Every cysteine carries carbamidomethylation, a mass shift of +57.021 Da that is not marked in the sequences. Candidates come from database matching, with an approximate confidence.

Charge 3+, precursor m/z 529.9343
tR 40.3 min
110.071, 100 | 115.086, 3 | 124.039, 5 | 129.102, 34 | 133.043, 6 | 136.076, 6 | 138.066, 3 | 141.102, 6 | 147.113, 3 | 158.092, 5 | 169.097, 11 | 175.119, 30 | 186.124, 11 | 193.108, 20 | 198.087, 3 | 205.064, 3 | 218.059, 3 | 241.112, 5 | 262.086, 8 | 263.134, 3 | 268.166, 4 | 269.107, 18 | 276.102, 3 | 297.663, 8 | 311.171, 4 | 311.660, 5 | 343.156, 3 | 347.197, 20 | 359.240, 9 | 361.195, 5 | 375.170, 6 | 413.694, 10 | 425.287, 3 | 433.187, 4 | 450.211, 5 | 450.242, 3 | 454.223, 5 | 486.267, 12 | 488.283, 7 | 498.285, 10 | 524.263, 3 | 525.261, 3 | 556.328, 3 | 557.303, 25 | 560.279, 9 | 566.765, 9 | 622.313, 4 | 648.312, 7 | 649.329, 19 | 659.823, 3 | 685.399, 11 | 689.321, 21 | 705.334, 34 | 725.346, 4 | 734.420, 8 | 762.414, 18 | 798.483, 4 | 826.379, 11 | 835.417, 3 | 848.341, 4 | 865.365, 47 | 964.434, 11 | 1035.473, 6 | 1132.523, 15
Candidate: LRTDYIHEQQER
Estimated confidence: high, 99%
Modified residues: none
Molecular formula: C67H106N22O23
Calculated monoisotopic mass: 1586.7801 Da
Matched intensity: 38%
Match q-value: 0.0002
Peak annotations: imm(H) 110.071, imm(Y) 136.076, y1-NH3 158.092, y1 175.119, b3^2 186.124, y6^2 413.694, b7^2 450.242, b4 486.267, precursor-NH3^3 524.263, y4 560.279, b5 649.329, y5 689.321, a6 734.420, b6 762.414, y6 826.379
Apparently also in the isolation window: HMGKPAVCGCEALR [z=3] - b2 269.107, y3 359.240, b4 454.223, y4 488.283, b6 622.313, y5 648.312, y6 705.334, y7 865.365, y8 964.434, y9 1035.473, y10 1132.523

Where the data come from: Proteolysis: trypsin. Note that the data were acquired on Orbitrap Exploris 480 with HCD fragmentation.